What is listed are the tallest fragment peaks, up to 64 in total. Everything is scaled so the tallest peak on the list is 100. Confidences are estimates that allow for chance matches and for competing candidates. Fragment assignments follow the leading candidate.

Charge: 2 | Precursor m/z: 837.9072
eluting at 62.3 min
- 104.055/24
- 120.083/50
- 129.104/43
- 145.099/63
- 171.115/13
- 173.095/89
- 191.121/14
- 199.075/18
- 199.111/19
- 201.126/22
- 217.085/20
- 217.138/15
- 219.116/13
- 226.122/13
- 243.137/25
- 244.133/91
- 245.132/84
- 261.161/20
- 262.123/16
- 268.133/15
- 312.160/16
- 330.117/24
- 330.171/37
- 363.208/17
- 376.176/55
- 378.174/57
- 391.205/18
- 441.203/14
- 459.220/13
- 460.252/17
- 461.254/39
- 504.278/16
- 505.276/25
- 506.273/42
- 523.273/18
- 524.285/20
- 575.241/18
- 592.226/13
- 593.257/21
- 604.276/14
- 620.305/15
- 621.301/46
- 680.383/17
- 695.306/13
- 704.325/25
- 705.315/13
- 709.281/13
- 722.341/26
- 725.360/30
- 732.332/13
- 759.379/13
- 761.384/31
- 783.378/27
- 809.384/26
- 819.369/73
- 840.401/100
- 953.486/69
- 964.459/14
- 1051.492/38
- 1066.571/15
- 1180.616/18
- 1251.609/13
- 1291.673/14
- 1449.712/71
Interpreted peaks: y3 (261.161); y7 (783.378); y8 (840.401); y9 (953.486); y10 (1066.571); y11 (1180.616); b2 (217.085); y1-H2O (129.104); y3-NH3 (244.133); b2-H2O (199.075); b3-H2O (330.117); M immonium (104.055); F immonium (120.083)
Sequence: ESMFNIIGPYFDGGK (99%)
Chemical formula: C77H111N17O23S
Mass error: +14.3 ppm
Matched intensity: 27%
Bond coverage: 7 of 14
Protein's organism: Brochothrix thermosphacta

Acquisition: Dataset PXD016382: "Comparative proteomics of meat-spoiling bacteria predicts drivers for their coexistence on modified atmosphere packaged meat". Sample conditions: material: bacterial cells; medium: meat simulation medium; time: exponential growth phase. Digestion was done with trypsin. Spectra were recorded on Q Exactive HF-X using HCD fragmentation.